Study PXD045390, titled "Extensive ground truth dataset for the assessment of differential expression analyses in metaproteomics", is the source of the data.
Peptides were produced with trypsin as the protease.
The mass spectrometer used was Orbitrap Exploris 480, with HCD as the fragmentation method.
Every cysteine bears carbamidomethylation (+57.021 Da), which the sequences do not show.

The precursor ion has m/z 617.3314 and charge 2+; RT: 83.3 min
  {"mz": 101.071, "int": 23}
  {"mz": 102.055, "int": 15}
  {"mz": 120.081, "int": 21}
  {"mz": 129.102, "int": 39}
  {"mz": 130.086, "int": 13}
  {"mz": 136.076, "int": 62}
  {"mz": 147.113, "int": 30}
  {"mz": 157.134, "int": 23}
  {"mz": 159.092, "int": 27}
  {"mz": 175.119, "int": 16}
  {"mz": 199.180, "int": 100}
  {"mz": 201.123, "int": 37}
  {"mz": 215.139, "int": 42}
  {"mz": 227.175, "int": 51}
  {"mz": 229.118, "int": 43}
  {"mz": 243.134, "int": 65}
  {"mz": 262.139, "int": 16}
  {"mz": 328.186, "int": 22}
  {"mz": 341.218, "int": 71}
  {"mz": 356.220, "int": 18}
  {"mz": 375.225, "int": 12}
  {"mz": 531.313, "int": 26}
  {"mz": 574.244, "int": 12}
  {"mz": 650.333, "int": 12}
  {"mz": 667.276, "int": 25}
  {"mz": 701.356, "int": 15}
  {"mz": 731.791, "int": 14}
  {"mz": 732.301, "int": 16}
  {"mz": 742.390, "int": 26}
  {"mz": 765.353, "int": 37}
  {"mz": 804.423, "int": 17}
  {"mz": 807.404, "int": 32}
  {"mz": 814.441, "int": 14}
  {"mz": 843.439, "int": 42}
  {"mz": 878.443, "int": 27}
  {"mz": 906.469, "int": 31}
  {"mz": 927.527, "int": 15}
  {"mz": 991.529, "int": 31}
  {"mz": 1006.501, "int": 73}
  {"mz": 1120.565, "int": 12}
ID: IELLDTVQM(ox)R
Confidence in the match: confident, 99%
Precursor mass error: +3.9 ppm
Bonds covered: 6 of 9
Neutral mass: 1232.648 Da
Peak identities:
101.071: Q immonium
102.055: E immonium
175.119: y1
215.139: a2
243.134: b2
356.220: b3
650.333: y5
701.356: y6-CH4SO
765.353: y6
814.441: y7-CH4SO
878.443: y7
927.527: y8-CH4SO
991.529: y8
1120.565: y9